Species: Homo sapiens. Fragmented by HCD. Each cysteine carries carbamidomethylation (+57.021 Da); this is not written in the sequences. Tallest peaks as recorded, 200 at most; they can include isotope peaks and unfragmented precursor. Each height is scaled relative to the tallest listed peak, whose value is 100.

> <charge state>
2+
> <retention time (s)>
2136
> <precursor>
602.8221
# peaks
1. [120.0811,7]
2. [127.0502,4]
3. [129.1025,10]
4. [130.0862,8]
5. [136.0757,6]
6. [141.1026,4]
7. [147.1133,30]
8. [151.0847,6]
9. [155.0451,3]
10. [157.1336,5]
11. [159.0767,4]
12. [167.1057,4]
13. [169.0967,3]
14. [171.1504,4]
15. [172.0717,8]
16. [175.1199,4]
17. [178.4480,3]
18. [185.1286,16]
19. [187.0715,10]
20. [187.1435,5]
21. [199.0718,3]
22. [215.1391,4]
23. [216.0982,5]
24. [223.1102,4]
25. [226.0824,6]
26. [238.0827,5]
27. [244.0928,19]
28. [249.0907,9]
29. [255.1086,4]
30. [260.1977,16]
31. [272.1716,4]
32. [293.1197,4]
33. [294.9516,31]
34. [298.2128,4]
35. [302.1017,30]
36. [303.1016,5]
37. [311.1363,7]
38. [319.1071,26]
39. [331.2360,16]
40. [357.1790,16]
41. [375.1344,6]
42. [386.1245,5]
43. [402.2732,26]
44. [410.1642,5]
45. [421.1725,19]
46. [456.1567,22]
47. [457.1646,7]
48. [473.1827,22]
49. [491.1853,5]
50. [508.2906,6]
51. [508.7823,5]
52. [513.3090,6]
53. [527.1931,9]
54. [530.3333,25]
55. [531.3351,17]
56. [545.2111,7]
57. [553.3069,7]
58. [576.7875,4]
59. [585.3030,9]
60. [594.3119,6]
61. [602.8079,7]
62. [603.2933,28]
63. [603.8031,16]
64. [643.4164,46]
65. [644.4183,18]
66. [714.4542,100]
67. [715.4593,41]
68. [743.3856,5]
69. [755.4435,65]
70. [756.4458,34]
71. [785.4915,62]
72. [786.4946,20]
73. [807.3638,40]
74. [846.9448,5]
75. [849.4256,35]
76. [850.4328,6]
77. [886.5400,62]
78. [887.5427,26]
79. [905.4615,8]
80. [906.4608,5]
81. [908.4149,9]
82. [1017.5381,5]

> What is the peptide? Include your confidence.
  GNM(+15.99)TAALQAALK, 0.99

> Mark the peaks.
- y1 +K, 147.1133
- y2 +L, 260.1977
- y3 +A, 331.2360
- y4 +A, 402.2732
- y5 +Q, 530.3333
- y6 +L, 643.4164
- y7 +A, 714.4542
- y8 +A, 785.4915
- y9 +T, 886.5400
- b2 +GN, 172.0717
- b3 +M(+15.99), 319.1071
- y1-H2O, 129.1025
- y1-NH3, 130.0862
- y5-NH3, 513.3090
- y10-H2O++, 508.2906
- y10-NH3++, 508.7823
- b2-NH3, 155.0451
- b3-CH4SO, 255.1086
- b5-H2O, 473.1827
- parent-NH3++, 594.3119
- AL-CO internal, 157.1336
- AL internal, 185.1286
- M(+15.99)T internal, 249.0907
- y5 M+1, 531.3351
- y6 M+1, 644.4183
- y7 M+1, 715.4593
- y8 M+1, 786.4946
- y9 M+1, 887.5427

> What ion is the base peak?
The identity of the m/z 714.4542 peak is y7: the last 7 residues (ALQAALK), charge 1+.

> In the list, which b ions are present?
b2 and b3.

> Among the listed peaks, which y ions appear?
y1, y2, y3, y4, y5, y6, y7, y8 and y9.